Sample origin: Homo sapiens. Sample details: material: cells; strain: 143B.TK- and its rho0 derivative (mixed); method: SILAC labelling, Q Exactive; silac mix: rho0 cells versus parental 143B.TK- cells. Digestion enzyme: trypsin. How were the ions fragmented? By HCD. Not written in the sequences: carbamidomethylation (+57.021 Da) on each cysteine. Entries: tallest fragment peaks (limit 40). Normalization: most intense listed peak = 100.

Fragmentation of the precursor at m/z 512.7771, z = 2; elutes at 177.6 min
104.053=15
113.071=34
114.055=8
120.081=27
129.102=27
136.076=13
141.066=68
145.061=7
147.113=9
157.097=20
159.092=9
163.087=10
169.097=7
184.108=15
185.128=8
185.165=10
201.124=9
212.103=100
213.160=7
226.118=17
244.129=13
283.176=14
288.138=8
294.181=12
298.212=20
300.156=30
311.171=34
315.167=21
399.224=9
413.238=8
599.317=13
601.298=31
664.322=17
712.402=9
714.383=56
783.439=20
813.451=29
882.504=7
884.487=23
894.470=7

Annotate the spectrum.
y(1) 147.113; y(2) 294.181; y(5) 601.298; y(6) 714.383; y(7) 813.451; y(8) 884.487; b(1) 141.066; b(2) 212.103; b(3) 311.171; y(1)-18 129.102; a(1) 113.071; a(2) 184.108; a(3) 283.176; int. SG 145.061; int. VL-28 185.165; int. LS 201.124; int. VL 213.160; imm. F 120.081; imm. Y 136.076

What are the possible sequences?
#1 [+43.0058]-PAVLSGYFK, 99%

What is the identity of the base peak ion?
m/z 212.103 represents b(2), namely the first 2 residues (PA), charge 1+.

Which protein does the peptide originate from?
Protein PRRC2C (PRRC2C, Q9Y520), residues 657 to 665.

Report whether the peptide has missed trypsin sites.
No missed sites.

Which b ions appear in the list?
b1, b2 and b3.